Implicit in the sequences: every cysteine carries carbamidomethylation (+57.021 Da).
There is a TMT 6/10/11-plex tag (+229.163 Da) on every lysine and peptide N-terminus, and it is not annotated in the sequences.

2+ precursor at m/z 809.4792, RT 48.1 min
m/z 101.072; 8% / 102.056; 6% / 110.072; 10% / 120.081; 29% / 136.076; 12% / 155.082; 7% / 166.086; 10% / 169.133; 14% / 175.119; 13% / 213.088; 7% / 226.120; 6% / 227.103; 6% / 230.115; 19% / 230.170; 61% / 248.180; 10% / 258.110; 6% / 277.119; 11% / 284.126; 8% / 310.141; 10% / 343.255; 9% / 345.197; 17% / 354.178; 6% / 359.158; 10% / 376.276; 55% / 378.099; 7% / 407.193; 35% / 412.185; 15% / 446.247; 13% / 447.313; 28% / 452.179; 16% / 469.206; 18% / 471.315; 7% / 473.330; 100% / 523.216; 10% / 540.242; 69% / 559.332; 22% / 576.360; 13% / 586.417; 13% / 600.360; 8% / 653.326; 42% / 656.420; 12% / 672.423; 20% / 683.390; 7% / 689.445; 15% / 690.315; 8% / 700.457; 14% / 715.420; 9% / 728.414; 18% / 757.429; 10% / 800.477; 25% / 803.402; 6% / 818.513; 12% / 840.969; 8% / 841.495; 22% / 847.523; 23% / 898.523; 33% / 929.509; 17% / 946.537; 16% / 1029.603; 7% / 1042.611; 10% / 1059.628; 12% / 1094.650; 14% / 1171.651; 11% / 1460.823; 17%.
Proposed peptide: DTLLQELEAK, probability 0.99
Modifications: only the fixed ones
Explained intensity: 31%
Cleavages seen: 9 of 9
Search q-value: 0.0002
From protein: GRIP and coiled-coil domain-containing protein 2 (Gcc2, D3ZZL9)
Position in protein: 573-582
Organism: Rattus norvegicus
Residues the ladder does not order: none
What each peak is:
whole tag	230.170
y(1)	376.276
y(2)	447.313
b(5)	800.477
b(3)	559.332
b(4)	672.423
b(1)	345.197
b(6)	929.509
y(6)	946.537
y(4)	689.445
y(3)	576.360
b(2)	446.247
y(7)	1059.628
b(8)	1171.651
b(7)	1042.611
Q immonium	101.072
E immonium	102.056

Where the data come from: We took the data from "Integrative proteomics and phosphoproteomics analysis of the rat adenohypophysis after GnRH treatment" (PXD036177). The sample derives from Rattus norvegicus. Recorded for this sample: material: adenohypophysis; multiplexed conditions: negative control and GnRH (gonadorelin) treated. The peptides result from digestion with trypsin. Tandem mass spectra were obtained on Q Exactive HF by means of HCD fragmentation.